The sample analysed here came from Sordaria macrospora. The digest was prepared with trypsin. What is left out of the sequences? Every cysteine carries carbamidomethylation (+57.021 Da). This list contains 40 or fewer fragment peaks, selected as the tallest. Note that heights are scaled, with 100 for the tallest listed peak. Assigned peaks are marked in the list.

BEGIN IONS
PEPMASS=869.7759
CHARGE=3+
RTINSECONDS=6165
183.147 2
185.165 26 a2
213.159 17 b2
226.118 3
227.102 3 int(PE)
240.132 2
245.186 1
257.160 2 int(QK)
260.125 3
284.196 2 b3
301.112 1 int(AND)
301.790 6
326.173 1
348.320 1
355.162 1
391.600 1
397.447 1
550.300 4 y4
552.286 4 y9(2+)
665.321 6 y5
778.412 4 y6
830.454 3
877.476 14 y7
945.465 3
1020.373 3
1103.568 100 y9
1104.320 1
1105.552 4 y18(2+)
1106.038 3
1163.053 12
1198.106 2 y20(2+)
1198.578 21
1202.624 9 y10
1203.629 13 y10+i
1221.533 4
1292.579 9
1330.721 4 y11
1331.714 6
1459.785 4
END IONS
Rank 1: VLANDTCDFLQKVPEVIDEVFR (90%)
Chemical formula: C116H183N29O37S | Theoretical neutral mass: 2606.3050 Da | Bonds covered: 10 of 21 | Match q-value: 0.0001 | From protein: Probable vacuolar protein sorting-associated protein 16 homolog (SMACR_00085, A0A8S8ZK09) | Residues: 312-333 | Order taken from the database: V1-L2, D5-Q11, P14-E15, E19-R22